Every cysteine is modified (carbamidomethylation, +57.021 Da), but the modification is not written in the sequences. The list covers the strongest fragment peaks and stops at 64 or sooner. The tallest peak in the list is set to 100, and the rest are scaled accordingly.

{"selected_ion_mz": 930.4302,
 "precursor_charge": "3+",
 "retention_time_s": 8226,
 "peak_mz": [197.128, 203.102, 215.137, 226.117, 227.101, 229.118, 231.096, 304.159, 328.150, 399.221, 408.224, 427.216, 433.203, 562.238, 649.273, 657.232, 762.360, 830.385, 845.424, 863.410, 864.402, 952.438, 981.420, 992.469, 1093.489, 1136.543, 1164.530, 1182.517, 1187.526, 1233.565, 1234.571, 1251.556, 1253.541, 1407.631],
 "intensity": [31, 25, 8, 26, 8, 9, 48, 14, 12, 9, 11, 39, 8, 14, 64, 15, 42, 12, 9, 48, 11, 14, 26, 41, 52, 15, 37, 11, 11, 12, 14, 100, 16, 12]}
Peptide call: TEPVPEEGEDVAATISATETLSEEER 99%
Molecular formula: C115H185N29O51 | Explained intensity: 84% | Bonds covered: 15 of 25 | Order not shown by the fragments: T1-E2, P5-V11, A13-I15, E25-R26
Fragment assignments:
197.13 internal PV
203.10 a2
215.14 internal TI
227.10 internal EP
231.10 b2
304.16 y2
328.15 b3
399.22 a4
427.22 b4
433.20 y3
562.24 y4
649.27 y5
657.23 internal PEEGED
762.36 y6
845.42 y16-NH3++
863.41 y7
992.47 y8
1093.49 y9
1164.53 y10
1182.52 b11
1233.57 y11-H2O
1234.57 y11-H2O 13C
1251.56 y11
1253.54 b12
1407.63 b14-H2O

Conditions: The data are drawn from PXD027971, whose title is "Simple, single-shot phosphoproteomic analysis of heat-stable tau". Organisms in this study: Macaca mulatta and Rattus norvegicus. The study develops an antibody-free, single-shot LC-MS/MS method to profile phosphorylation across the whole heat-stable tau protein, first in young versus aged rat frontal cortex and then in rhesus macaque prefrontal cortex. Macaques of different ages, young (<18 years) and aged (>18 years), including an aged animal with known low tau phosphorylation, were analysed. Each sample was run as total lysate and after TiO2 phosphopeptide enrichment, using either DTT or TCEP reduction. Recorded for this sample: material: dorsolateral prefrontal cortex; time: 15.5 years of age; age group: young; extract: heat-stable fraction, total lysate (unenriched). Digestion was done with trypsin. Recorded on Q Exactive.